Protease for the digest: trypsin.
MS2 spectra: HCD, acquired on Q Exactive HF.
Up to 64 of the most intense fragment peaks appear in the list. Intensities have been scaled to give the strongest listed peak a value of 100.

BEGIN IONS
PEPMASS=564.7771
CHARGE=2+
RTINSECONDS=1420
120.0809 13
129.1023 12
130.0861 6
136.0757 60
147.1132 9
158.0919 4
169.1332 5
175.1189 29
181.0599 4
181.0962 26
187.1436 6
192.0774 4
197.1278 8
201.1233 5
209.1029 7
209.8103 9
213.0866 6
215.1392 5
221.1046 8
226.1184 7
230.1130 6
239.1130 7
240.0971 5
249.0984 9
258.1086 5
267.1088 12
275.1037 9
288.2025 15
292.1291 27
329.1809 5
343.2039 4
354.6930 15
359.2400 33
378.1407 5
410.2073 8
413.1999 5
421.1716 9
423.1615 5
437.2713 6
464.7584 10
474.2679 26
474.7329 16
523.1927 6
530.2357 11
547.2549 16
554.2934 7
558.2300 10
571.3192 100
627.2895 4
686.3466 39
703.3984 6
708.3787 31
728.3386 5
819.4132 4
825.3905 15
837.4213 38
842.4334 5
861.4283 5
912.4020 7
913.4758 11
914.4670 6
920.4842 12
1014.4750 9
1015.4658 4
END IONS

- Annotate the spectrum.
  175.12 = y1 +R | 359.24 = y3 +LA | 474.27 = y4 +D | 571.32 = y5 +P | 708.38 = y6 +H | 354.69 = y6(2+) | 837.42 = y7 +E | 292.13 = b2 +YQ | 421.17 = b3 +E | 558.23 = b4 +H | 158.09 = y1-NH3 | 554.29 = y5-NH3 | 819.41 = y7-H2O | 410.21 = y7-H2O(2+) | 474.73 = y8-NH3(2+) | 275.10 = b2-NH3 | 530.24 = a4 | 213.09 = int. PD | 230.11 = int. QE-CO | 239.11 = int. EH-CO | 240.10 = int. QE-H2O | 249.10 = int. EH-H2O | 258.11 = int. QE | 267.11 = int. EH | 136.08 = imm(Y)

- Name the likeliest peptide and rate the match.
  YQEHPDLAR 99%

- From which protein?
  Probable ATP-dependent RNA helicase DDX5 (DDX5, P17844), residues 59 to 67.

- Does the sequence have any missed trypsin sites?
  Zero.